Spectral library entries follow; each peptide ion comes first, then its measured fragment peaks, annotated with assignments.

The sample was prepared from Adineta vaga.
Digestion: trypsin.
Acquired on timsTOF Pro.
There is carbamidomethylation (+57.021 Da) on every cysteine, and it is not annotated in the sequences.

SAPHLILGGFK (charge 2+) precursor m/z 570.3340
1042.515=0.14
1028.539=0.18
981.591=0.23 = y9
943.447=0.38
942.497=0.08
940.486=0.09
914.497=0.09
884.535=0.25 = y8
854.434=0.11
846.482=0.19 = b9
845.475=0.11
828.426=0.18
827.406=0.29
757.389=0.15
747.478=0.91 = y7
732.392=0.85
712.378=0.23
644.304=0.19
634.393=0.50 = y6
631.345=0.25
574.379=0.08
565.306=0.14
532.272=0.16
530.259=0.13
526.818=0.10 = y10++
521.310=0.37 = y5
521.271=0.08
506.272=0.21 = b5
491.299=1.00 = y9++
478.282=0.15 = a5
457.752=0.17
447.765=0.08
442.774=0.44 = y8++
408.224=0.23 = y4
393.189=0.13 = b4
383.195=0.11
365.195=0.12 = a4
348.205=0.09 = internal PHL
297.157=0.09
288.205=0.29
Estimated confidence: confident

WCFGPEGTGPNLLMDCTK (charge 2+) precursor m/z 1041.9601
1313.724=0.66
1307.609=0.19
1178.559=0.17
1148.550=0.22 = y10
1103.589=0.14
1071.884=0.17
1044.394=0.15
1044.054=1.00
1033.456=0.54 = precursor-NH3++
1032.943=0.13 = precursor-H2O++
1019.438=0.30
1010.445=0.17
997.928=0.27
996.455=0.14
992.393=0.14 = b9
989.436=0.17
984.514=0.14
935.372=0.19 = b8
921.486=0.14
907.373=0.17 = a8
906.370=0.16
897.894=0.38
897.395=0.28
868.902=0.42 = y16++
777.315=0.62
774.386=0.46
767.337=0.22 = y6
757.361=0.50
756.367=0.23
729.354=0.45
716.821=0.16
661.297=0.48
654.254=0.51 = y5
644.362=0.29
616.273=0.17
551.207=0.43 = b4
523.217=0.40 = y4
494.184=0.28 = b3
403.176=0.29
347.119=0.40 = b2
Estimated confidence: confident